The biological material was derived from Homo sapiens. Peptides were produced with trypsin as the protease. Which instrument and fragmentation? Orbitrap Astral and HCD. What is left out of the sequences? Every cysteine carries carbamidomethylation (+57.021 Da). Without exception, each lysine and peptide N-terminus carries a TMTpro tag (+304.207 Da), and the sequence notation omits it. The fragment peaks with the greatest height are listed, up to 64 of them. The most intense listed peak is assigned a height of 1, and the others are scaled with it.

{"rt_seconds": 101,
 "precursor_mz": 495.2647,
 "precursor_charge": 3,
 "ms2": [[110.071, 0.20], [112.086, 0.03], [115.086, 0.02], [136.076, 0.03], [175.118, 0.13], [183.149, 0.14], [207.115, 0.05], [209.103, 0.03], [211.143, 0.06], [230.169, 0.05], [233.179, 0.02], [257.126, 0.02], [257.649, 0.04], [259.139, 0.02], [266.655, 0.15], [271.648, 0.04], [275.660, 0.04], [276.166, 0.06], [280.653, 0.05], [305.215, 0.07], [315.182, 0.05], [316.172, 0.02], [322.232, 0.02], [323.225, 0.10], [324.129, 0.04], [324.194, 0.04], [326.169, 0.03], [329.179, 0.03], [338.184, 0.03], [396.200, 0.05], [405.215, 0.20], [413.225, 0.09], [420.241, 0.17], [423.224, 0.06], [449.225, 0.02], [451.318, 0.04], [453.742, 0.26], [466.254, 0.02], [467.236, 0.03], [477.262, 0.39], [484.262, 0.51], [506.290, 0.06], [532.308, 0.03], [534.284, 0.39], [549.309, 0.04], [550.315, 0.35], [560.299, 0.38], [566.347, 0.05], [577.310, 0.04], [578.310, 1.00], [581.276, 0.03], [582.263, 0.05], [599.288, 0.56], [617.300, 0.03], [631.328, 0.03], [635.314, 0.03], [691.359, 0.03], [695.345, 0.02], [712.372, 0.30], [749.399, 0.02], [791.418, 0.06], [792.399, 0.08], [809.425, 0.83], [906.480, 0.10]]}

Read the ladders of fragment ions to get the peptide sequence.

Taking the precursor at m/z 495.2647 with its charge of 3+, we get a neutral mass of 1482.772 Da.

y series, read from the C-terminus, beginning at water plus a proton (19.018):
y1 175.118: +156.100 = R
y2 276.166: +101.048 = T
y3 413.225: +137.059 = H
y4 484.262: +71.037 = A
y5 599.288: +115.026 = D
y6 712.372: +113.084 = L/I
y7 809.425: +97.053 = P
y8 906.480: +97.055 = P
From the final y ion to the whole peptide (MH+): 577.30 = a mass that would fit S + W, after taking off the terminal +304.21

b series | from N-terminus | start H+ (1.007):
b1 420.241: +419.234 = D with the terminal +304.21
b2 477.262: +57.021 = G
b3 578.310: +101.048 = T

This spectrum was matched to DGTPPIDAHTR, which has a computed mass of 1482.775 Da. The ladders do not distinguish L from I.

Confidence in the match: almost certain
Interpreted peaks: 578.310 (b3); 809.425 (y7); 599.288 (y5); 484.262 (y4); 477.262 (b2); 560.299 (b3-H2O); 550.315 (a3); 712.372 (y6); 453.742 (y8++); 405.215 (y7++); 110.071 (Imm-H); 420.241 (b1); 183.149 (int. PI-CO); 175.118 (y1); 906.480 (y8); 413.225 (y3); 792.399 (y7-NH3); 305.215 (whole tag); 423.224 (int. PPID); 276.166 (y2); 791.418 (y7-H2O); 211.143 (int. PI); 396.200 (y3-NH3); 207.115 (y3++); 582.263 (y5-NH3); 324.129 (int. DAH); 209.103 (int. AH); 635.314 (int. PIDAHT); 326.169 (int. PID); 581.276 (y5-H2O); 467.236 (y4-NH3); 112.086 (Imm-R-NH3); 466.254 (y4-H2O); 259.139 (y2-NH3); 695.345 (y6-NH3)